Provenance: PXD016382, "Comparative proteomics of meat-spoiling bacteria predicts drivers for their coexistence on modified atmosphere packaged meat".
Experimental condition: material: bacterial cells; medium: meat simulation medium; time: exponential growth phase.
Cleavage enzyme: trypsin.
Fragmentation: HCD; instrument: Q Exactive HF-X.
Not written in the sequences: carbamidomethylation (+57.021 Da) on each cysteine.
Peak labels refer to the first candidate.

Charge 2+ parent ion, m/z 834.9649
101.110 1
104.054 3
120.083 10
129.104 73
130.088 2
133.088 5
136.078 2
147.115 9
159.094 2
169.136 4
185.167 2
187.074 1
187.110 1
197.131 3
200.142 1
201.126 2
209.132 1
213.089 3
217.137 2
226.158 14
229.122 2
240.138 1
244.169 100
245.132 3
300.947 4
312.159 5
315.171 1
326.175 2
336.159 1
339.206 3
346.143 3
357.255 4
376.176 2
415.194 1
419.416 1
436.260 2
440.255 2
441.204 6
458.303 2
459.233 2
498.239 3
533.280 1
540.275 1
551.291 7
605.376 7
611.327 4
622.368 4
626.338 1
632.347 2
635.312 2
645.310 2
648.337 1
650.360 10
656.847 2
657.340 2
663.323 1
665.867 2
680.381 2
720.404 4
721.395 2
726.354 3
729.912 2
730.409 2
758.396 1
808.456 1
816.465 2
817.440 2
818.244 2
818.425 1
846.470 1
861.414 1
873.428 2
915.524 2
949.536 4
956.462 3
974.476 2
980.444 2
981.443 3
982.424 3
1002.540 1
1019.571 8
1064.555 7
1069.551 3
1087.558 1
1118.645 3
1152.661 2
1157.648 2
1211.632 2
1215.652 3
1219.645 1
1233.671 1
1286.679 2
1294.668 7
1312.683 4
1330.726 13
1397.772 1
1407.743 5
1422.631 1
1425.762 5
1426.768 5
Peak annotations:
y2	244.169
y1-18	129.104
y2-18	226.158
y11	1330.726
b6	650.360
immonium F	120.083
y1	147.115
y8	1019.571
b9	1064.555
y5	605.376
b11-18	1294.668
b5	551.291
int PDV	312.159
b12 M+1	1426.768
b12-18	1407.743
b12	1425.762
b11	1312.683
y6	720.404
y3	357.255
b8	949.536
a6	622.368
int PDVWI	611.327
int PDVWID	726.354
y9	1118.645
int PD	213.089
b3	339.206
int PDVW	498.239
y10-18	1215.652
b6-18	632.347
b4	436.260
b10	1211.632
immonium W	159.094
b11(2+)	656.847
y12(2+) M+1	730.409
int ID	229.122
y12-17(2+)	721.395
y1-17	130.088
int VKPD	440.255
y12(2+)	729.912
int ID-28	201.126
y4	458.303
y7-17	816.465
y11(2+)	665.867
immonium K	101.110
b5-18	533.280
y8-17	1002.540
b7-18	818.425
a12	1397.772
y10	1233.671
Proposed peptide: (pyro)-QVKPDVWIDFTIPK, probability 99%
Modified residues: cyclisation to pyroglutamate on the N-terminus | Formula: C81H121N17O21 | Error: +13.7 ppm | Matched intensity: 78% | Backbone bonds with an ion: 11 of 13 | Protein: 4-hydroxy-tetrahydrodipicolinate reductase (dapB, A0AAW8RC32) | Protein positions: 65-78 | Species: Carnobacterium divergens | Precursor neutral mass: 1667.915 Da